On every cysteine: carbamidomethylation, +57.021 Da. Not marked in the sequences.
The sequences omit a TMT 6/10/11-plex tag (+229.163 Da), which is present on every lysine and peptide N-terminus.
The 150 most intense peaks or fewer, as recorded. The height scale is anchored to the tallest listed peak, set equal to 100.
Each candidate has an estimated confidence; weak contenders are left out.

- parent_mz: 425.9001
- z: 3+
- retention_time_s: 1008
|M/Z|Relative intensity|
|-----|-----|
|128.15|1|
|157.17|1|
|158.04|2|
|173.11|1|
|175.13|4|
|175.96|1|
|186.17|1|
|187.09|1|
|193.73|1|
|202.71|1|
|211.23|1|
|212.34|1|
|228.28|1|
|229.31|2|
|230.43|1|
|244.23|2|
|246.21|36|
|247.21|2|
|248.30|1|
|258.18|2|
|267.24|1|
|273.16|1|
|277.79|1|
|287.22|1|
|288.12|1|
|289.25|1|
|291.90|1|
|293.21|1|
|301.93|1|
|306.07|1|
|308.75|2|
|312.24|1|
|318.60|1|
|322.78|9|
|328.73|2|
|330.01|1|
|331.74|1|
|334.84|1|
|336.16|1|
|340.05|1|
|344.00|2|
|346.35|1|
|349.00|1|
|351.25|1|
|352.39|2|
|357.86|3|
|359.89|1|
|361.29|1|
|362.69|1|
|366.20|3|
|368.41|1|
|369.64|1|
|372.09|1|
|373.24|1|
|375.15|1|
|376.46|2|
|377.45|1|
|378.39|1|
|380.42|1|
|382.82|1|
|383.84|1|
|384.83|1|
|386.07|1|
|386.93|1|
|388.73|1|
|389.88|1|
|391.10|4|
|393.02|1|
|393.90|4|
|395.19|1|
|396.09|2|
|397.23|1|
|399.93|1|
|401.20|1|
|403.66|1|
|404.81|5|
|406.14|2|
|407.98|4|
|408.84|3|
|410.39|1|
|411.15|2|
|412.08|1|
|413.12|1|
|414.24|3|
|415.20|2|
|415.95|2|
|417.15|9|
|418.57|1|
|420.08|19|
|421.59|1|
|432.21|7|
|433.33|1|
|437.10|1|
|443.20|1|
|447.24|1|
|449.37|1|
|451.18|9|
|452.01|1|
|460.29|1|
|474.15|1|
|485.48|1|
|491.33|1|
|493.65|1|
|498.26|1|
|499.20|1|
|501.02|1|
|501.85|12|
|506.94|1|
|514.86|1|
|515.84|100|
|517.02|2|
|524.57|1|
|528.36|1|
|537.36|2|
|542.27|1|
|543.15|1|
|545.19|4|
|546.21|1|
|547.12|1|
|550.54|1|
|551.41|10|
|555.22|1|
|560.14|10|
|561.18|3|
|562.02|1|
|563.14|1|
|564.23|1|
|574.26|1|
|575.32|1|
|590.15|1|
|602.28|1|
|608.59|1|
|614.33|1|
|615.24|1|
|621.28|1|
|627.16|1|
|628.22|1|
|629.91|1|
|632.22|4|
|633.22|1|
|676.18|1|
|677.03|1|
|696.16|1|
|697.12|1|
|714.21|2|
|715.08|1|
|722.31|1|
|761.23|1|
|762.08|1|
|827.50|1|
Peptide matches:
1. REESLGEAR	99%
Modifications: only the fixed ones
Molecular formula: C49[13C]4H91N16[15N]O19
Theoretical neutral mass: 1274.6782 Da
Precursor error: +0.2 ppm
Backbone bonds with an ion: 6 of 8
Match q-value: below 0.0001
Neutral mass: 1274.678 Da
Residues whose order the peaks leave open: R1-E3
What each peak is: 515.84: b7++; 246.21: y2+; 420.08: parent-H2O+++; 551.41: b8++; 451.18: b6++; 322.78: b3++; 432.21: y4+; 632.22: y6+; 175.13: y1+; 545.19: y5+; 366.20: b4++; 433.33: y4+ M+1; 633.22: y6+ M+1; 546.21: y5+ M+1

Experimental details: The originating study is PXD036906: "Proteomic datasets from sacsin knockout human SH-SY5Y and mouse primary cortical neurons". The material is from Mus musculus. Peptides were generated by digestion with trypsin. Fragmentation method: CID. Low-resolution MS/MS; allow 0.5 m/z on fragment masses.